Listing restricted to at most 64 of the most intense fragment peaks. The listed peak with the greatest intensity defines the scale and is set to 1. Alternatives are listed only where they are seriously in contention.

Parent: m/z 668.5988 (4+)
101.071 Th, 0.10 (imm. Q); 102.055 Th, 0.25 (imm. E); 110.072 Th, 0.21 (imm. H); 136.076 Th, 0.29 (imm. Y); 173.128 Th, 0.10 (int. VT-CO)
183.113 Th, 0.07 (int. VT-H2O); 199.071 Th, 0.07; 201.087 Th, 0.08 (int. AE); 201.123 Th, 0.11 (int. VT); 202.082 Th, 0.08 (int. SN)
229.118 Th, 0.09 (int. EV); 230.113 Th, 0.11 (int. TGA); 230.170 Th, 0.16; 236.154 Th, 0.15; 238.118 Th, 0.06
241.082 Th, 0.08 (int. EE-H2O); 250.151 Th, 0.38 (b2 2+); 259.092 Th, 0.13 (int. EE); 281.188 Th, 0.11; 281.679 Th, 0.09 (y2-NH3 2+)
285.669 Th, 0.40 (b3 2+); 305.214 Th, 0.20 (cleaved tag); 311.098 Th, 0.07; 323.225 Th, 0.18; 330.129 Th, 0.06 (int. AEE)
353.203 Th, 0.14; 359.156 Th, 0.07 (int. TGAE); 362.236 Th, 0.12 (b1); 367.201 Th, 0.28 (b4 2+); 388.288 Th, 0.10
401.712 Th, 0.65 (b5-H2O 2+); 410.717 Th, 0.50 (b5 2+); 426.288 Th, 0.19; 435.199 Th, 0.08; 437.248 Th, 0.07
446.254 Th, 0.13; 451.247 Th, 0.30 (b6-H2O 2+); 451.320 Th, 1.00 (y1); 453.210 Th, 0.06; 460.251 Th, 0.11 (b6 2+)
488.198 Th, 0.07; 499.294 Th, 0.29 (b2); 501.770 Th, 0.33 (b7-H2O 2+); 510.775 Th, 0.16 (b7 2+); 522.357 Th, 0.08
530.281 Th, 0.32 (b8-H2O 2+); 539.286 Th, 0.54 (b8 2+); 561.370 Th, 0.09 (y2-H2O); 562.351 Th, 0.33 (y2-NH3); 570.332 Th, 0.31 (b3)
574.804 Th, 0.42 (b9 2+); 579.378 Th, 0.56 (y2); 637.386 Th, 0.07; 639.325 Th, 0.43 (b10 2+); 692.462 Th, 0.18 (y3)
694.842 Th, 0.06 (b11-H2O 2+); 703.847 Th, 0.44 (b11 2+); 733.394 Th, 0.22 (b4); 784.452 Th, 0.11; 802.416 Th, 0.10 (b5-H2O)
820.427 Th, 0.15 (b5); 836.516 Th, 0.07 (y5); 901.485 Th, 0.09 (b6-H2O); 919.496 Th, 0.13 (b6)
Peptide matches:
1. (tmtpro)-GHAYSVTGAEEVESNGSLQK(tmtpro) (99%)
Modifications: a TMTpro tag on the N-terminus and a TMTpro tag on K20; Theoretical neutral mass: 2670.3746 Da; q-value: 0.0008

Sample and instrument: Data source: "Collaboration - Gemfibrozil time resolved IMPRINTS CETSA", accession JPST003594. In terms of species, the sample is from Homo sapiens. Time-resolved IMPRINTS-CETSA (thermal shift proteomics) study of PC3 prostate cancer cells treated with 1 mM gemfibrozil, to find proteins whose thermal stability changes over time after treatment. DMSO control and four treatment times (30 min, 2 h, 6 h, 12 h) in three biological replicates were TMT16-multiplexed per heating temperature and fractionated before LC-MS. Recorded for this sample: strain: PC3; fraction: 5. The digestion used trypsin. Instrument: Q Exactive; fragmentation: HCD.